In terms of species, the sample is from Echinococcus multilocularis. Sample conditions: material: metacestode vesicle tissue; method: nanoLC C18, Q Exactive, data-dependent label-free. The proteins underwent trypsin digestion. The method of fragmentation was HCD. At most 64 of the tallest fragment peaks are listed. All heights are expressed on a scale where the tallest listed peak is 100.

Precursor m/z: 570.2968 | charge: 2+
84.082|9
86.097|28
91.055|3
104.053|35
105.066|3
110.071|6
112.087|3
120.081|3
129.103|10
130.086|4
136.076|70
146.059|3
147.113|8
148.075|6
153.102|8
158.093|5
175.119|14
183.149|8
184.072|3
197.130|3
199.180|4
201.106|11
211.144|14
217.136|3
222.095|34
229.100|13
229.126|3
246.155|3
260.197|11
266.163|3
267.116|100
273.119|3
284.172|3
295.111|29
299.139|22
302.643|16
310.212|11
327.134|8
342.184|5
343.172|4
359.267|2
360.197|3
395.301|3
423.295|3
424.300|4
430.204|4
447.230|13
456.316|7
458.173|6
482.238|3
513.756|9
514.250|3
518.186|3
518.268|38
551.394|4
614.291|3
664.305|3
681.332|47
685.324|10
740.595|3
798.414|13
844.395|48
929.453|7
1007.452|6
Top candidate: IPMLADTNHK (prob. 99%)
Formula: C49H82N14O15S; Calculated monoisotopic mass: 1138.5805 Da; Precursor error: -1.3 ppm; Backbone bonds with an ion: 7 of 9; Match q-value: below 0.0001
Identified fragments:
imm M	104.053
imm L/I	86.097
y5-NH3^2	299.139
b2	211.144
y7	798.414
y6	685.324
y1-H2O	129.103
y9^2	513.756
imm K-NH3	84.082
y1	147.113
a2	183.149
y8	929.453
imm H	110.071
b3	342.184
y6^2	343.172
y1-NH3	130.086
y5	614.291
y2	284.172
y4-NH3	482.238
y2-H2O	266.163
Likely co-fragmented peptide: MYYYASNAR/2 at m/z 569.75, with y1 175.119, y2 246.155, b2 295.111, y3 360.197, y4 447.230, b3 458.173, y5 518.268, y6 681.332, y7 844.395